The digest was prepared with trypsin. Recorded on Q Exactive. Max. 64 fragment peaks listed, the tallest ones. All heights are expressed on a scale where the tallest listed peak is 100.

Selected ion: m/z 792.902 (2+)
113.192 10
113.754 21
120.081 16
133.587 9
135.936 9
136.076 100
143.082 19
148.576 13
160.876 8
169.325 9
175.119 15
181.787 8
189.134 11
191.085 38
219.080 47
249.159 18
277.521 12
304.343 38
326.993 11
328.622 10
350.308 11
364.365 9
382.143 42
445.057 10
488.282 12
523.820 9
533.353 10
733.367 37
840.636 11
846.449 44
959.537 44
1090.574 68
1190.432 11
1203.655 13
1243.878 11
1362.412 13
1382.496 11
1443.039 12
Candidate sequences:
* SMYLMLLNMLAER, almost certain, 99%
PTMs: none
Formula: C69H117N17O19S3
Calculated monoisotopic mass: 1583.7874 Da
Matched intensity: 58%
Bonds covered: 8 of 12
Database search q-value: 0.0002
Annotated peaks:
y1 175.119
y4 488.282
y6 733.367
y7 846.449
y8 959.537
y9 1090.574
y10 1203.655
b2 219.080
b3 382.143
a2 191.085
immonium Y 136.076